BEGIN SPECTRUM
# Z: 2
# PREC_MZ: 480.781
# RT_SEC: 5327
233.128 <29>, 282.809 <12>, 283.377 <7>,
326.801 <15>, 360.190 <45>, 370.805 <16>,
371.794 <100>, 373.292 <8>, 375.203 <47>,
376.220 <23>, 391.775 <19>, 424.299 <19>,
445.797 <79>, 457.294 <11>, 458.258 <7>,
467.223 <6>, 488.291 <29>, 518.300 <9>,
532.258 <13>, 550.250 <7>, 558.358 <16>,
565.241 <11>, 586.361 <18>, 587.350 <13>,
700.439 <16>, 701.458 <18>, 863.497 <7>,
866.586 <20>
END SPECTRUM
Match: M[Oxidation]ILVLEAR, confident, 98%
Molecular formula: C42H77N11O12S; Theoretical neutral mass: 959.5474 Da; Share of listed intensity explained: 25%; Backbone bonds with an ion: 4 of 7; From protein: Girdin-like (LOC115180247, A0A673XK03); Residues the ladder does not order: M1-I2, E6-R8
Labelled peaks: 233.13 a2, 375.20 y3, 488.29 y4, 586.36 b5, 587.35 y5, 700.44 y6

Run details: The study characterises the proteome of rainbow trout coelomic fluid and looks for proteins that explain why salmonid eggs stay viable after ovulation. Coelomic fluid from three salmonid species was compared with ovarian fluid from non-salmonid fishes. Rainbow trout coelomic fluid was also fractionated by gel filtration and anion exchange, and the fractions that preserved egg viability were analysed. Digestion was done with trypsin. Instrument: timsTOF Pro.